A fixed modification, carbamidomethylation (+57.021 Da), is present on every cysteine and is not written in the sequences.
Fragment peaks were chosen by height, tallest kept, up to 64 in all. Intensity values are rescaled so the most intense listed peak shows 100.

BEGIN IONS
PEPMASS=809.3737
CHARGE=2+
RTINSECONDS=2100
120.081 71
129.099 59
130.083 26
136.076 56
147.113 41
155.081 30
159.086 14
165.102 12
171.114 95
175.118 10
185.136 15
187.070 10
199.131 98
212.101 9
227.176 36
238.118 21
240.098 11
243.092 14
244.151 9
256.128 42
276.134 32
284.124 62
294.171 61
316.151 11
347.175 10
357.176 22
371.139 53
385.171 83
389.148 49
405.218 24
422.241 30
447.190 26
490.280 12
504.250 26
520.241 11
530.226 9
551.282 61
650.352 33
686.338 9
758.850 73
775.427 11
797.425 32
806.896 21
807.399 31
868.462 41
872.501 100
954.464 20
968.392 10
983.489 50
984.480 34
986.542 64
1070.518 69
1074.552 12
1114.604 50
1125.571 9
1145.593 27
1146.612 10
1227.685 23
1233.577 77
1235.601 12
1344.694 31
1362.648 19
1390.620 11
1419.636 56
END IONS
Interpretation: TPGEYSDAFVEQFK
Confidence: 0.99
Modifications: none
Error: -1.9 ppm
Share of listed intensity explained: 55%
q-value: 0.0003
Order not shown by the fragments: Q12-F13
Peak identities: 120.081 (immonium F), 136.076 (immonium Y), 147.113 (y1), 155.081 (int(PG)), 171.114 (a2), 187.070 (int(GE)), 238.118 (b3-H2O), 256.128 (b3), 276.134 (int(QF)), 284.124 (int(PGE)), 357.176 (a4), 385.171 (b4), 405.218 (y3-NH3), 422.241 (y3), 447.190 (int(PGEY)), 504.250 (int(FVEQ)), 530.226 (b5-H2O), 551.282 (y4), 650.352 (y5), 758.850 (y13 2+), 797.425 (y6), 868.462 (y7), 968.392 (b9), 983.489 (y8), 1070.518 (y9), 1233.577 (y10), 1362.648 (y11), 1419.636 (y12)

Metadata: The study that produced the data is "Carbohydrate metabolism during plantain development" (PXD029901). Sample: Musa AAB Group. Peptides were generated by digestion with trypsin. Which instrument? Q Exactive.